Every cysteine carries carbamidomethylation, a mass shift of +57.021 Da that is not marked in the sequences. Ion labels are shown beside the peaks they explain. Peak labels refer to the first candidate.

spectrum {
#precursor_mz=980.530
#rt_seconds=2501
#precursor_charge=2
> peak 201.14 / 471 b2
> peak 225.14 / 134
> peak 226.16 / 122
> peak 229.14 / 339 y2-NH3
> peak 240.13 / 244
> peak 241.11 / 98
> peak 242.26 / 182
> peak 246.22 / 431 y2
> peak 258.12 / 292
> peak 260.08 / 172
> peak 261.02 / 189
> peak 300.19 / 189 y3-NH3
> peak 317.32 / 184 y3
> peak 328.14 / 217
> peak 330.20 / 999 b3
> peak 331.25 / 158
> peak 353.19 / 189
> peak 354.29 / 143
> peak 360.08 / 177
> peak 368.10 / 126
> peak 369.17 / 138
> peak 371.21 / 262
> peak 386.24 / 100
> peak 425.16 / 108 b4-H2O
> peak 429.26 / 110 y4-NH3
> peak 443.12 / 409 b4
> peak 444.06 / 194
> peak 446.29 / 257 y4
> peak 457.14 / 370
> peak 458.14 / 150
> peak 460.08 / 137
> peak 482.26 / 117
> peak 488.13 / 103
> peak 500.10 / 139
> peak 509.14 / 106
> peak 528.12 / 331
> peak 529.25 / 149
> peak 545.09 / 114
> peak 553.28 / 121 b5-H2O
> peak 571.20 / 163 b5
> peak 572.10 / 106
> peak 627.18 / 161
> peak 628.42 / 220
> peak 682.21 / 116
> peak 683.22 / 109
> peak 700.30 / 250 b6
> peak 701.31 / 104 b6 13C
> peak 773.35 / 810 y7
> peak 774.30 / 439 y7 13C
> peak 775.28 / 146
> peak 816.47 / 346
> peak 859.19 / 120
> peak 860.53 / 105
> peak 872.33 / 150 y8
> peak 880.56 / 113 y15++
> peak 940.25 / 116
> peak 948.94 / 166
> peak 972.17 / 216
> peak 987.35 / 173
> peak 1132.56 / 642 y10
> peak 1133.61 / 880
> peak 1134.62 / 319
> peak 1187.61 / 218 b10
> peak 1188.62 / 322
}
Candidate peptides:
1. TVELQEKPYVPMVEAVK [very high, 99%]
PTMs: none
Elemental formula: C89H146N20O27S
Protein: Alpha-acetolactate decarboxylase (alsD, Q04777)
Location: 143-159
Taxon: Bacillus subtilis
Order not shown by the fragments: T1-V2, P8-Y9, P11-V13, V16-K17

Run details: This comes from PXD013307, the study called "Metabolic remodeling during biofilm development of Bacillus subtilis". The sample was obtained from Bacillus subtilis subsp. subtilis NCIB 3610 = ATCC 6051 = DSM 10. Experimental condition: strain: NCIB 3610; material: pellicle biofilm cells; time: 28 h. Digest: trypsin. Fragmentation: HCD. Fragment tolerance: 0.5 m/z.